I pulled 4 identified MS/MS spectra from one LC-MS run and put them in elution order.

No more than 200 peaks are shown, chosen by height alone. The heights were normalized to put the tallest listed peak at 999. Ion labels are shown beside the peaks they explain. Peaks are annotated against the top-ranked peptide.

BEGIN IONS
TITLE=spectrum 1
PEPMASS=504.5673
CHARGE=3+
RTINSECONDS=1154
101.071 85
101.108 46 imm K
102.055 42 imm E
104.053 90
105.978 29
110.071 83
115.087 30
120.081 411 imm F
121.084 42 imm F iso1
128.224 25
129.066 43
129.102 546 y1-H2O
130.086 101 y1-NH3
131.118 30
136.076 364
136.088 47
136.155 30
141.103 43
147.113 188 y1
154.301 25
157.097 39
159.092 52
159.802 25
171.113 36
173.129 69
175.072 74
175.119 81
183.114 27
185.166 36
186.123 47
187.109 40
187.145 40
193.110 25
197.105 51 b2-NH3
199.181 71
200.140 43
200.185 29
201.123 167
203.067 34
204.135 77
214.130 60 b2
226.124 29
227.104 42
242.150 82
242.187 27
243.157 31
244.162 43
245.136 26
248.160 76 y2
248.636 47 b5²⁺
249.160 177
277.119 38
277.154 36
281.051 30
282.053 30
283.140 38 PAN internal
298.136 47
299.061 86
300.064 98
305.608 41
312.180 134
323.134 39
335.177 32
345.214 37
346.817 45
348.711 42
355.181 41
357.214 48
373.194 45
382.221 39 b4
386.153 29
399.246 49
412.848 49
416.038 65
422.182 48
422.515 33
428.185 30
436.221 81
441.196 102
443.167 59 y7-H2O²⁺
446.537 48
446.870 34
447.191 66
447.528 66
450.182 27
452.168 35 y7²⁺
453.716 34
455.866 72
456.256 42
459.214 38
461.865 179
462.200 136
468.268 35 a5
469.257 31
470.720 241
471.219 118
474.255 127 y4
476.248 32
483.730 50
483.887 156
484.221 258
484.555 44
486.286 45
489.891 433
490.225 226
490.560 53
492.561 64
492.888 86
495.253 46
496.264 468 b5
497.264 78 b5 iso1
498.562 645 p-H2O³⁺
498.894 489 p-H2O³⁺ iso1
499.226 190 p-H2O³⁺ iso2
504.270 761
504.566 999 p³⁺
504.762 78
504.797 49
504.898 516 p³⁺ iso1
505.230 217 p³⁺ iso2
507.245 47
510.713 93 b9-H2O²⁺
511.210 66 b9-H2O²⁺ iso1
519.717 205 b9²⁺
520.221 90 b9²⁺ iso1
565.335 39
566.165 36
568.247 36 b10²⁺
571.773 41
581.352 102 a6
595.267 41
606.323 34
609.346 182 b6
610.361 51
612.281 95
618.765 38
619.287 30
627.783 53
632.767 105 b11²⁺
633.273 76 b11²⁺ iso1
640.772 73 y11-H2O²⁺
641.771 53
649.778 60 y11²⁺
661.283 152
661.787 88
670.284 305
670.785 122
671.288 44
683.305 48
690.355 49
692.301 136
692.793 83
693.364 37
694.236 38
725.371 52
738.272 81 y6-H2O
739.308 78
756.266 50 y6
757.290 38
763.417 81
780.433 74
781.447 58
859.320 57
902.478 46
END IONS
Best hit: GRPANIFEDPETK, carrying a calcium ion in place of two protons (+37.947 Da) at an undetermined site 0.90
Measured neutral mass: 1510.680 Da

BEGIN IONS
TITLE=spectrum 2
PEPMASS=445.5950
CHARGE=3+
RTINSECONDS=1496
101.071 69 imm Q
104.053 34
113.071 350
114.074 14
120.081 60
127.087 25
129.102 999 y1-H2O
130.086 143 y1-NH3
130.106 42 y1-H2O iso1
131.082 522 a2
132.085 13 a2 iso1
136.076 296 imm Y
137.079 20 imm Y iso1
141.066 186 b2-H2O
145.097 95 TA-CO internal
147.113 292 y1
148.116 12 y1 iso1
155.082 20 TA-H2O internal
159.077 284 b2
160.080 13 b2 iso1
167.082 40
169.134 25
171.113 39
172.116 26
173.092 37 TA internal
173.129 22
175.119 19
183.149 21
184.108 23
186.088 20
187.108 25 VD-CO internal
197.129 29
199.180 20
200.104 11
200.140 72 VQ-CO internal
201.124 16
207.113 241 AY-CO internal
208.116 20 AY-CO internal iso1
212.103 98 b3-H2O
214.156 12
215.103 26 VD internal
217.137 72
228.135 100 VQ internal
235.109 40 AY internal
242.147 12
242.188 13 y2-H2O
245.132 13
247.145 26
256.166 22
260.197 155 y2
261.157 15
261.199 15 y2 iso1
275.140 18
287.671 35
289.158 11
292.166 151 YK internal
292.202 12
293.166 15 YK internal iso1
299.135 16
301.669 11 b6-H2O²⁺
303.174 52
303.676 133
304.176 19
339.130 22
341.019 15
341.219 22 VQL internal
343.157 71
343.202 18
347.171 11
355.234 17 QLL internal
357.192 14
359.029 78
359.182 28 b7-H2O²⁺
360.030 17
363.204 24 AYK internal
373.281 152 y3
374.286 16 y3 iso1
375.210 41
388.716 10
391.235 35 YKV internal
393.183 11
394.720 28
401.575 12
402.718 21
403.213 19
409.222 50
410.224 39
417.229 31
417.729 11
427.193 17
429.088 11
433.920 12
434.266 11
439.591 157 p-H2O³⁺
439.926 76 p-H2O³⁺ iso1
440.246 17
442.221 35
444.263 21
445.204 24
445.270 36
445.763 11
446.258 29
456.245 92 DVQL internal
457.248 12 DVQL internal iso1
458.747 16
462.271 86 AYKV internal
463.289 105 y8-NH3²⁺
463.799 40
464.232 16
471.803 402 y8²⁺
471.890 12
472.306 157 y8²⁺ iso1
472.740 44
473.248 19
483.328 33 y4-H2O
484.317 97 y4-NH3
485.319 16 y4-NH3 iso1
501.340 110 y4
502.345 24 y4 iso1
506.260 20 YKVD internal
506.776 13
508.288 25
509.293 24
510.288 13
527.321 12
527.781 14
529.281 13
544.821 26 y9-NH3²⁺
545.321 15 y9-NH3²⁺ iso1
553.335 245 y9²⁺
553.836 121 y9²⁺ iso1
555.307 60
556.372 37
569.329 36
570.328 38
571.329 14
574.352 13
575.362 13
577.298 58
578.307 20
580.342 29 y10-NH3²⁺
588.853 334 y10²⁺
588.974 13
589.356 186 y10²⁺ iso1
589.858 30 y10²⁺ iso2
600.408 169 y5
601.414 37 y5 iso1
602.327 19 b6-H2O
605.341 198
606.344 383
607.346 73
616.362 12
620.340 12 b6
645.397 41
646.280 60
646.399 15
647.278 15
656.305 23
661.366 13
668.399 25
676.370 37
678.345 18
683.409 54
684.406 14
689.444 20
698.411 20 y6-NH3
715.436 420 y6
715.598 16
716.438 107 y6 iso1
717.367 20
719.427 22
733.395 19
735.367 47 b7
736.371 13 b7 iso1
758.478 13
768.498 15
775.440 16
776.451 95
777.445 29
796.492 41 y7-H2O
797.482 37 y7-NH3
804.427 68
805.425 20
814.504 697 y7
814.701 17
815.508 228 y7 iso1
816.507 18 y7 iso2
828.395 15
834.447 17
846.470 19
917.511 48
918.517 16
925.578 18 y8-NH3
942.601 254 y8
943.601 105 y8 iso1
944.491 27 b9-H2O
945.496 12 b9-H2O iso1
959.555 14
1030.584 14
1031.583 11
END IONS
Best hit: GTAYKVDVQLLK 0.99
Formula: C61H103N15O18; Precursor error: +2.0 ppm; Share of listed intensity explained: 69%; Backbone bonds with an ion: 10 of 11; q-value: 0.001; Measured neutral mass: 1333.763 Da; Stretches of unproven order: G1-T2

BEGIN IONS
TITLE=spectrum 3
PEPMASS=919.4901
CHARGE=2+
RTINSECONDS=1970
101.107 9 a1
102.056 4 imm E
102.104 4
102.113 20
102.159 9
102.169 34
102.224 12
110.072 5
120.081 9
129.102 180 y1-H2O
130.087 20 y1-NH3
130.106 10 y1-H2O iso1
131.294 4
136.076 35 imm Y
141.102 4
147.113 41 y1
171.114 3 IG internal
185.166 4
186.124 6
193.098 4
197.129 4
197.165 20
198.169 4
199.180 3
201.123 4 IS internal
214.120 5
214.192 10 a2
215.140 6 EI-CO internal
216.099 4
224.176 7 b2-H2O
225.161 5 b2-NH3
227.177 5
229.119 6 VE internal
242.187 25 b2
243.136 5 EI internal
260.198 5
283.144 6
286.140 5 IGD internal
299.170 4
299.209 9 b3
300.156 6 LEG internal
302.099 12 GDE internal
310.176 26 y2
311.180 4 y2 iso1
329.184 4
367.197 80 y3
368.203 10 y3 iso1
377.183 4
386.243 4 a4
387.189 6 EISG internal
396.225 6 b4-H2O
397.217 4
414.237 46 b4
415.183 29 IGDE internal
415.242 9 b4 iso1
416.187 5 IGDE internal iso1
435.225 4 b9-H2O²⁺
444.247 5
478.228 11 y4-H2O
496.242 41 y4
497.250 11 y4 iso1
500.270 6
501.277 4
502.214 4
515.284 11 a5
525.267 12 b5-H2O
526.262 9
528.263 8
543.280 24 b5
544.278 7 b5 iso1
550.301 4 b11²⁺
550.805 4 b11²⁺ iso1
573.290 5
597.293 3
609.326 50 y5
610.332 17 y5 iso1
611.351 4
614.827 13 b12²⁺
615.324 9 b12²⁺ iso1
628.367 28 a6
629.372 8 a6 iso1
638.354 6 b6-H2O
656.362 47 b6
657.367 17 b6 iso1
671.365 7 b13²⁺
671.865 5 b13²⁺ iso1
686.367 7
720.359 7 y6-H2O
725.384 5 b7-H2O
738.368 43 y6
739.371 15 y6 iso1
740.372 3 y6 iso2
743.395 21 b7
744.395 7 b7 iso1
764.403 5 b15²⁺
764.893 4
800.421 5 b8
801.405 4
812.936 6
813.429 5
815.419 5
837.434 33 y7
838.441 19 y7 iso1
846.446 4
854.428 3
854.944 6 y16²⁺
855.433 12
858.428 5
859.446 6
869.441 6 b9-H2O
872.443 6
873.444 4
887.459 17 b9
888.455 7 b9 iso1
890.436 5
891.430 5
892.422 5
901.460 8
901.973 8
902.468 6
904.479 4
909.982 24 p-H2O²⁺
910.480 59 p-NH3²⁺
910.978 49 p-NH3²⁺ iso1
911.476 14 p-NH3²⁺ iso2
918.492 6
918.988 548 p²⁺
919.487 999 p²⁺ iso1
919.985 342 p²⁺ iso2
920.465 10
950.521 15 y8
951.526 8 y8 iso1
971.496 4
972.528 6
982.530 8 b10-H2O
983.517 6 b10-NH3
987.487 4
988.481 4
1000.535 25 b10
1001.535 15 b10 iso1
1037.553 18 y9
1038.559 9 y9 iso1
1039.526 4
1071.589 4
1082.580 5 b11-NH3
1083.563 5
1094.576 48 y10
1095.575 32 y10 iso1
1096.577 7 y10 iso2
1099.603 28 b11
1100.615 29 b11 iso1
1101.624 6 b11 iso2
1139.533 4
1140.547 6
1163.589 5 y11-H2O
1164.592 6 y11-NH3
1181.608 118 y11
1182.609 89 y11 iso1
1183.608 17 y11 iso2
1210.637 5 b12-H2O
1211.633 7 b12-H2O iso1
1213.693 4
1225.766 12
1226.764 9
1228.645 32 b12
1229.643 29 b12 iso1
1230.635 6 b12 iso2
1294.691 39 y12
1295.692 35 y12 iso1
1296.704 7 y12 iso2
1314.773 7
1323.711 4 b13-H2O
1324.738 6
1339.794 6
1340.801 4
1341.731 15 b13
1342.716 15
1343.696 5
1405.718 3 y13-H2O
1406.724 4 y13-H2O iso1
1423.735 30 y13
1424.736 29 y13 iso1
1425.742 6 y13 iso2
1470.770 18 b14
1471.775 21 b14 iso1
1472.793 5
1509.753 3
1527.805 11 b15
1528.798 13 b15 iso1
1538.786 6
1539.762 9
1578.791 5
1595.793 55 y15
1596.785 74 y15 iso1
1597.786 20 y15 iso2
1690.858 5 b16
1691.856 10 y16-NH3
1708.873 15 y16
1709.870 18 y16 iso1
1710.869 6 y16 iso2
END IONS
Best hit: KIGDEISGSIVELEGYK isolated at M+1 0.99
Formula: C81H133N19O29; Share of listed intensity explained: 89%; Backbone bonds with an ion: 16 of 16; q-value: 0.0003; Measured neutral mass: 1836.966 Da (M+1 peak); Stretches of unproven order: none

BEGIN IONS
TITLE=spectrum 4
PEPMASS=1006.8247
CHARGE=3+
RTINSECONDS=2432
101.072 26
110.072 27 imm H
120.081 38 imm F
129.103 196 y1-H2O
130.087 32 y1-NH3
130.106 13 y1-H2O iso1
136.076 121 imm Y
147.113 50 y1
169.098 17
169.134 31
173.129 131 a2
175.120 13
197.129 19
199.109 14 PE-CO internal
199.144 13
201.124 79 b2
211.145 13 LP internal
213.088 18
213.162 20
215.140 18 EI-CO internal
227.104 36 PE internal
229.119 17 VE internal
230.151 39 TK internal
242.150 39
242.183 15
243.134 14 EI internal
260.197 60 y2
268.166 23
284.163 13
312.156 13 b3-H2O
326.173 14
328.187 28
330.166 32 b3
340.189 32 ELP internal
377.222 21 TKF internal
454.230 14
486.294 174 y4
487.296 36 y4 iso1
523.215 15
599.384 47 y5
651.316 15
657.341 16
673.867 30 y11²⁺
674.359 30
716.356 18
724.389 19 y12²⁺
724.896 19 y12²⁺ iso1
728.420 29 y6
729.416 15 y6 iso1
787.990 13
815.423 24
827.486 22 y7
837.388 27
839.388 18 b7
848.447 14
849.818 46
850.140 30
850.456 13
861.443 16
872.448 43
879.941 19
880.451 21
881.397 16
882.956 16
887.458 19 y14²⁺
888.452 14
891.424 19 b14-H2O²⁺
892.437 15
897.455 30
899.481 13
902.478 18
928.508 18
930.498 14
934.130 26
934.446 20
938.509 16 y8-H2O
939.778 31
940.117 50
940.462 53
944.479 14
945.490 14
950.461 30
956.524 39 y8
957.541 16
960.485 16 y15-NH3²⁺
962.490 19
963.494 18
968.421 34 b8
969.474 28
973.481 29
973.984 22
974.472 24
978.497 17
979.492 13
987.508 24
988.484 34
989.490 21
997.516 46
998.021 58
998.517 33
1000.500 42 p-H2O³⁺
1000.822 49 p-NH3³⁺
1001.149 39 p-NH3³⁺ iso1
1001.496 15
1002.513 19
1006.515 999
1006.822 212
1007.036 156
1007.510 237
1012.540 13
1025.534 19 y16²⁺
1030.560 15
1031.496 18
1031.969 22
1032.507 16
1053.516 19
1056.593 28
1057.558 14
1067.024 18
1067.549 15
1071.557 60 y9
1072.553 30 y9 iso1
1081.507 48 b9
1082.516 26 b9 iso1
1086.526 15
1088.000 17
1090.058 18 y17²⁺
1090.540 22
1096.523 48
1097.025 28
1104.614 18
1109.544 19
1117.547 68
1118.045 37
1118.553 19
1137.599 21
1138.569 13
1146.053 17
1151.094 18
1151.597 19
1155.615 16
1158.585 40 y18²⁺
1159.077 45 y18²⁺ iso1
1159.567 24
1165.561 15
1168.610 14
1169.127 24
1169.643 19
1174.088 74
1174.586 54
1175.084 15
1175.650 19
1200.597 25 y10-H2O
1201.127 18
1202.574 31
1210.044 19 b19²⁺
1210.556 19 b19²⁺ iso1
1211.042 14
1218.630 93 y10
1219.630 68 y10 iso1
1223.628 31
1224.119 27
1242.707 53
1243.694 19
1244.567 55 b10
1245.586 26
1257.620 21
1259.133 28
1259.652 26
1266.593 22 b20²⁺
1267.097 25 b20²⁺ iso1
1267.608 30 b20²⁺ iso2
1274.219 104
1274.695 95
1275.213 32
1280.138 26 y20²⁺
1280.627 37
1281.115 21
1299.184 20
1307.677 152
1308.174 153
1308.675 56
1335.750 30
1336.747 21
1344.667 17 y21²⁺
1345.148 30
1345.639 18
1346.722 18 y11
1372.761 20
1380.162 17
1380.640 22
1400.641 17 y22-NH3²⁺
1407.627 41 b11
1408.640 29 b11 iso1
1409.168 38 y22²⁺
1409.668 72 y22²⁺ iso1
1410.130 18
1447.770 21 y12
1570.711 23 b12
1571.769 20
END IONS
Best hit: TVEEGWHEIYYYTKFDEVELPELK isolated at M+1 0.99
Formula: C142H201N29O44; Share of listed intensity explained: 34%; Backbone bonds with an ion: 20 of 23; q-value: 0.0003; Measured neutral mass: 3017.452 Da (M+1 peak); Stretches of unproven order: T1-V2, G5-W6, P21-E22

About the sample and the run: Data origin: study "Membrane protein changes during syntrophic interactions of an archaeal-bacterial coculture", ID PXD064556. The study covers Nitratidesulfovibrio vulgaris str. Hildenborough and Methanococcus maripaludis S2. Stationary-phase cells pelleted, washed, sonicated in Tris; 100 µg protein reduced, alkylated and trypsin-digested by protein aggregation capture; peptides analysed by EASY nanoLC1000 with Orbitrap Exploris 480 MS/MS, label-free. The proteins had been digested by trypsin. How were the spectra acquired? On Orbitrap Exploris 480, using HCD.